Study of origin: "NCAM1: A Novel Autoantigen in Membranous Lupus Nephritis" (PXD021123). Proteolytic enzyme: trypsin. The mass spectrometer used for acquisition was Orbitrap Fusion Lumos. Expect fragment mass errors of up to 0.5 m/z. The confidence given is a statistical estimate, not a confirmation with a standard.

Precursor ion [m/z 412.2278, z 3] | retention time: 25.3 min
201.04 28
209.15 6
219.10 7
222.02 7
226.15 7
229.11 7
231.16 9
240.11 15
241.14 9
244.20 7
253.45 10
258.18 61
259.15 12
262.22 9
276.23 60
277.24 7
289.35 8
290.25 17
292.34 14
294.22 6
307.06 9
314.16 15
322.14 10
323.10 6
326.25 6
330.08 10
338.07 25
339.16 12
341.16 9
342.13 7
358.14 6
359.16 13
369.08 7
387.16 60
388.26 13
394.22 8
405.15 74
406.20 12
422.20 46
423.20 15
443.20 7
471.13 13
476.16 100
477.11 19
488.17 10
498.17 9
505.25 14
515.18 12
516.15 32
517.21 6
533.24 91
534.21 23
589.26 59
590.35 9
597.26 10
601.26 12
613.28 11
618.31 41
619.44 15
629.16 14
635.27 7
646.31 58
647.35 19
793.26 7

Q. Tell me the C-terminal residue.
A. Lysine [K].

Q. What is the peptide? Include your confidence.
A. QFEKIAEELK
Probability correct: 0.95

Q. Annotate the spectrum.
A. b2 276.23 | b6²⁺ 359.16 | b3-H2O 387.16 | b3-H2O 13C 388.26 | b3 405.15 | b3 13C 406.20 | b8²⁺ 488.17 | a4 505.25 | b4 533.24 | b4 13C 534.21 | y5 589.26 | y5 13C 590.35 | b5 646.31 | b5 13C 647.35

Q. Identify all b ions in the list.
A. b2, b3, b4, b5, b6 and b8.

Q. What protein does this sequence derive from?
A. Synaptonemal complex protein 1 (SYCP1, Q15431), residues 452 to 461.